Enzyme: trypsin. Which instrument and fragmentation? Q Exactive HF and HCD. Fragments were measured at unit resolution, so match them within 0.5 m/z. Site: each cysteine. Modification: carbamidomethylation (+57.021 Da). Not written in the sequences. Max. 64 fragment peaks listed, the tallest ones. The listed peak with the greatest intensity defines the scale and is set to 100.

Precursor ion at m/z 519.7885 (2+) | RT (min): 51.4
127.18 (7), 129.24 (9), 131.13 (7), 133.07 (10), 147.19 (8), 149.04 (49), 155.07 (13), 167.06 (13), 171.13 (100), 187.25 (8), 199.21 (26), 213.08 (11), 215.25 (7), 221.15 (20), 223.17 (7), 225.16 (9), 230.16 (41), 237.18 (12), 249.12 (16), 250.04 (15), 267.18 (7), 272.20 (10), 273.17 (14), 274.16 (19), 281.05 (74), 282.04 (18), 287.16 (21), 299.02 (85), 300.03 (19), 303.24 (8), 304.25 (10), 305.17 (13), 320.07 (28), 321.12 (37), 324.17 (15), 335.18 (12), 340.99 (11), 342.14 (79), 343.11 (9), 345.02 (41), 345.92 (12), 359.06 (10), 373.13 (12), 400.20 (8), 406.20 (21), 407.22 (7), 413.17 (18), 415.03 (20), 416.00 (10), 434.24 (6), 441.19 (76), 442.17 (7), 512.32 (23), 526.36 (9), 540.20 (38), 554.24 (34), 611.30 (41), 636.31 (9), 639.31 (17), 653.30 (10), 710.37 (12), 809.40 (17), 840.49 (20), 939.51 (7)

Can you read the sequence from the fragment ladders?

Precursor m/z = 519.7885, charge = 2+, neutral mass = 1037.562 Da.

We read the y series from the C-terminus, starting from water plus a proton (19.018):
y1 133.07: +114.05 = N
y2 230.16: +97.09 = P
y3 287.16: +57.00 = G
y4 400.20: +113.04 = L/I
y6 636.31: +236.11 = perhaps H + V (order unknown)
y8 840.49: +204.18 = perhaps F + G, or G + M(+15.99) (order unknown)
y9 939.51: +99.02 = V
MH+ exceeds the last y ion by 99.06, corresponding to V

b series, reading in from the N-terminus, initial value a proton (1.007):
b2 199.21: +198.20 = perhaps P + T, or V + V (order unknown)
b ion 540.20: +340.99 = unidentified residues
b ion 639.31: +99.11 = V
b ion 809.40: +170.09 = perhaps A + V, or G + L/I (order unknown)
From the final b ion to the full peptide (MH+, water subtracted): 211.16 = perhaps N + P (order unknown)

The complement of y 636.31 lies 136.93 from b 540.20: H

So far the sequence reads VV[204.18]HVLGPN, with masses in place of the unread parts. Each L may be isoleucine.

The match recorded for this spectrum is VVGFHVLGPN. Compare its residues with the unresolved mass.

GF accounts for the 204.18 gap (calc. 204.090).
The whole peptide comes to 1037.566 Da, against 1037.562 measured.

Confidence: confident, 99%
Peak identities: 171.13 = a2, 230.16 = y2, 540.20 = b5, 199.21 = b2, 512.32 = a5, 287.16 = y3, 840.49 = y8, 639.31 = b6, 809.40 = b8, 213.08 = y2-NH3, 133.07 = y1, 636.31 = y6, 400.20 = y4, 939.51 = y9